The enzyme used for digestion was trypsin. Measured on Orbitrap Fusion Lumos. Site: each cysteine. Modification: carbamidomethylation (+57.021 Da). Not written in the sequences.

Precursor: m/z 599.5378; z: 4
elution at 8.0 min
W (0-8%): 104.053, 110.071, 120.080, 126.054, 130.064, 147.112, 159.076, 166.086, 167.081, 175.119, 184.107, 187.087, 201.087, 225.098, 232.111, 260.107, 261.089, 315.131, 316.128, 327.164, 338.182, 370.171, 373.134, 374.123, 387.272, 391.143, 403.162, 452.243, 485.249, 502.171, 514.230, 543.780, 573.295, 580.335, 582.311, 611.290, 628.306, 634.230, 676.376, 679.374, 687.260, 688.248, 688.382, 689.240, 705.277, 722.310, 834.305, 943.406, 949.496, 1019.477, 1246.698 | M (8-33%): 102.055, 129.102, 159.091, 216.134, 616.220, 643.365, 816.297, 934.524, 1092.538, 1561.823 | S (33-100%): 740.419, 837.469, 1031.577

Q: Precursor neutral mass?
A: A neutral mass of 2394.122 Da follows from (m/z − 1.00728) × 4.

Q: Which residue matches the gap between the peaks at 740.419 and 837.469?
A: Taking the difference yields 97.050, in agreement with proline (P), residue mass 97.053.

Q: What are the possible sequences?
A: QMMENAEWESKPPPPGWRPK, probability 99%

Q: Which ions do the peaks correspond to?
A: 102.055 = imm E, 104.053 = imm M, 129.102 = y1-18, 147.112 = y1, 159.091 = imm W, 201.087 = internal-AE, 216.134 = internal-SK, 232.111 = a2, 260.107 = b2, 261.089 = internal-ME, 315.131 = internal-ENA, 316.128 = internal-EW, 373.134 = b3-18, 374.123 = b3-17, 391.143 = b3, 403.162 = internal-WES, 502.171 = b4-18, 580.335 = y10^2, 616.220 = b5-18, 634.230 = b5, 643.365 = y5, 679.374 = y12-18^2, 687.260 = b6-18, 688.248 = b6-17, 688.382 = y12^2, 705.277 = b6, 722.310 = b12-18^2, 740.419 = y6, 816.297 = b7-18, 834.305 = b7, 837.469 = y7, 934.524 = y8, 1031.577 = y9, 1246.698 = y11, 1561.823 = y13

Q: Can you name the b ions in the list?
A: b2, b3, b5, b6 and b7.

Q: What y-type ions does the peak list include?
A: y1, y5, y6, y7, y8, y9, y10, y11, y12 and y13.